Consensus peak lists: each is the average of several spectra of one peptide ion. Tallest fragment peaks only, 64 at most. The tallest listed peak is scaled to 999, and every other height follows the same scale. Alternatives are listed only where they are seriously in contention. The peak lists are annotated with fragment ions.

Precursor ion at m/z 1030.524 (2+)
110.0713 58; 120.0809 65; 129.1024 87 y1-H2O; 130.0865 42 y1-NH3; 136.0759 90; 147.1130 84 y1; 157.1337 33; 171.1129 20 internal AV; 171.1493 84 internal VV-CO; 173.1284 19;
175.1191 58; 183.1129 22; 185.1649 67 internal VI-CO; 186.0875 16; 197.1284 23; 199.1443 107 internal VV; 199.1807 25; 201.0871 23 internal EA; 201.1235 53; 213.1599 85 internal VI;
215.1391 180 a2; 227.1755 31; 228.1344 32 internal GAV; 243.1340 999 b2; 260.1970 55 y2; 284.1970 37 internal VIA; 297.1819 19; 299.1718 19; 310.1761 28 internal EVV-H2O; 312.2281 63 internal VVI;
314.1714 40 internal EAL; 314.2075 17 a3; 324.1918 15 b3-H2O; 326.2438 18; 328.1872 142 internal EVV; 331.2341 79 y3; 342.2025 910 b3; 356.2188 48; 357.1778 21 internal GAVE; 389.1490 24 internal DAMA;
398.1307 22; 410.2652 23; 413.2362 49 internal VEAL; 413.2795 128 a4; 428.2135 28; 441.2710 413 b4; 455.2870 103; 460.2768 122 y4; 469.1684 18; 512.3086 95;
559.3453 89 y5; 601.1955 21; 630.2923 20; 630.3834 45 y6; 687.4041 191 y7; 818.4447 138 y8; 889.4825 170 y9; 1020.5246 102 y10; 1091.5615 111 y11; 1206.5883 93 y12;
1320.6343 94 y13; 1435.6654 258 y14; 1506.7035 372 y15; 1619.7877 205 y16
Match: IEVVIAN[+0.9840]NDAMAMGAVEALK, strong, 95%
Mods: deamidation on N7
Elemental formula: C88H150N22O30S2
Bond coverage: 18 of 19
Protein: D-galactose/methyl-galactoside binding periplasmic protein MglB (mglB, P0AEE5)
Organism: Escherichia coli
Residues whose order the peaks leave open: I1-E2

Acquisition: Sample origin: Escherichia coli. Peptide fragmentation: HCD.